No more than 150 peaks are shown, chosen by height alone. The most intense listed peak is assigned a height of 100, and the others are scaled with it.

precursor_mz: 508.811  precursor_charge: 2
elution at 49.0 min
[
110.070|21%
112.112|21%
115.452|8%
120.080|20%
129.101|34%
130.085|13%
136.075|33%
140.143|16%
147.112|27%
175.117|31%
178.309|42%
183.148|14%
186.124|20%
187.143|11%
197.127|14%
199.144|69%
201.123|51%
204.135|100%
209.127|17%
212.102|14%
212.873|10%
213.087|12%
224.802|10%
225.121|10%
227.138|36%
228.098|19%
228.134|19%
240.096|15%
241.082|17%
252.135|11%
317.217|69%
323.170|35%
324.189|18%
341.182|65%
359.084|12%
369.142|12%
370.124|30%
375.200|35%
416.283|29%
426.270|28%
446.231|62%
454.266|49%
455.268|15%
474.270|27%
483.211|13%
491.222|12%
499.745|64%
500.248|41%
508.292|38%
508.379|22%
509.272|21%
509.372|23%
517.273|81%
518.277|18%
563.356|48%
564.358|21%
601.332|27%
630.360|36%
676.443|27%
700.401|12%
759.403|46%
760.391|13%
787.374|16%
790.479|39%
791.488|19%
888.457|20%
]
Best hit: (+26)-LSNIFVIGK (probable)
Modified residues: an acetaldehyde adduct on the N-terminus
Backbone bonds with an ion: 7 of 8
Observed mass: 1015.607 Da
Order not fixed by the main ion series: L1-S2
Matched peaks:
y1 +K	147.11
y2 +G	204.14
y3 +I	317.22
y4 +V	416.28
y5 +F	563.36
y6 +I	676.44
y7 +N	790.48
b2 +(+26)-LS	227.14
b3 +N	341.18
b4 +I	454.27
b5 +F	601.33
b6 +V	700.40
y1-H2O	129.10
y1-NH3	130.09
y2-H2O	186.12
b2-H2O	209.13
b3-H2O	323.17
a1	112.11
a2	199.14
a4	426.27
internal NI	228.13
internal NIF	375.20
internal NIFV	474.27
imm(F)	120.08
b4 13C	455.27
y5 13C	564.36
y7 13C	791.49

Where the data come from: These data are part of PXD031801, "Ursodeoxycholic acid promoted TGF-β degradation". The sample was taken from Mus musculus. The digestion used trypsin. Mass spectrometer: Orbitrap Fusion Lumos. Fragmentation method: HCD.